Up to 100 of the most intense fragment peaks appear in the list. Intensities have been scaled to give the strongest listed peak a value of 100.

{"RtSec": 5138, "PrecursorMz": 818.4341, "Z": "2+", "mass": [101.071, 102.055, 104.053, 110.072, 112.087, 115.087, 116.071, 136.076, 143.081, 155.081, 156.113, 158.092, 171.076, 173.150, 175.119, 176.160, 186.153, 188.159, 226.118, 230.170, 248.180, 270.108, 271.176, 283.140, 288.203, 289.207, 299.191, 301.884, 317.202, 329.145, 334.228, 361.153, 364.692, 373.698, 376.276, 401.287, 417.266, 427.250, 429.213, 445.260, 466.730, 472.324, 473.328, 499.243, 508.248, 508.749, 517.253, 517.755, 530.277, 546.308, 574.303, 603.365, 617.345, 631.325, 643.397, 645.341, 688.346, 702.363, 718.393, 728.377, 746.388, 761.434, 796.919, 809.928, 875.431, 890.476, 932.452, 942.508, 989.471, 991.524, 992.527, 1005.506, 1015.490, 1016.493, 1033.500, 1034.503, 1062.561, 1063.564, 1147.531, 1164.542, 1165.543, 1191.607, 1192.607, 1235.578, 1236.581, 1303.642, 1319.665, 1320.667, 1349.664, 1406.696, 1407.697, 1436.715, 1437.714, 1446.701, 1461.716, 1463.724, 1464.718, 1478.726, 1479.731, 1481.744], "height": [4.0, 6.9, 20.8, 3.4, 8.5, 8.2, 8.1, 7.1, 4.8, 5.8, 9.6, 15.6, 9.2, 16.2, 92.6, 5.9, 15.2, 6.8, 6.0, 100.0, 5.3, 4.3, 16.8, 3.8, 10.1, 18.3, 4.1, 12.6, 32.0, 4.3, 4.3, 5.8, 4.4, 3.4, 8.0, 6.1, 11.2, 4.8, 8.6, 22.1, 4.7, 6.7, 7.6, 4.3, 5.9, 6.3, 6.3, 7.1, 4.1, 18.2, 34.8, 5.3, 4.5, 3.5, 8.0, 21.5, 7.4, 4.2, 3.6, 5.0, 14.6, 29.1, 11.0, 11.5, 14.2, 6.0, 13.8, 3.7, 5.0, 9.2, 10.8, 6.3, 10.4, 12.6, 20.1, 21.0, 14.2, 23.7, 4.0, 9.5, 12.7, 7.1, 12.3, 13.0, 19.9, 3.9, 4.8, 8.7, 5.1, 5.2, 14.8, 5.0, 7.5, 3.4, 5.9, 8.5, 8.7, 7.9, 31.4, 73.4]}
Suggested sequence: [+229.1629]-SQEATEGTMALLR (75%)
Measured neutral mass: 1634.854 Da
Ion assignments:
- whole tag, 230.170
- y1, 175.119
- b3, 574.303
- b1, 317.202
- y7, 761.434
- b2, 445.260
- b4, 645.341
- b8 M+1, 1034.503
- immonium M, 104.053
- b8, 1033.500
- a1, 289.207
- a3, 546.308
- y2-NH3, 271.176
- y1-NH3, 158.092
- b5, 746.388
- b6, 875.431
- y10, 1062.561
- b7, 932.452
- b10, 1235.578
- b9 M+1, 1165.543
- b8-H2O M+1, 1016.493
- a2, 417.266
- y9 M+1, 992.527
- b8-H2O, 1015.490
- y2, 288.203
- b9, 1164.542
- y9, 991.524
- immonium R-NH3, 112.087
- y11, 1191.607
- immonium E, 102.055
- y4, 472.324
- a8, 1005.506
- y3, 401.287
- y8, 890.476
- internal-GTMA, 361.153
- y5, 603.365
- b5-H2O, 728.377
- y12, 1319.665
- b2-H2O, 427.250
- a4, 617.345
- internal-QEA, 329.145
- immonium Q, 101.071
- a5, 718.393

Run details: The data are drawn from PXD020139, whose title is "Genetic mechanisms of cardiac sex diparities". The sample under study is from Mus musculus. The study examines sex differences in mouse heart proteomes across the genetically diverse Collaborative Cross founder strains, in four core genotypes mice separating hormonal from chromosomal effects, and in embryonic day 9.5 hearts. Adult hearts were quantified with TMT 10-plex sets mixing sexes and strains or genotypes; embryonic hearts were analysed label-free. Recorded for this sample: material: heart; mixed conditions: sexes and strains or genotypes in one TMT set; fraction: 3. The proteins had been digested by trypsin. Instrument = Q Exactive HF; fragmentation = HCD.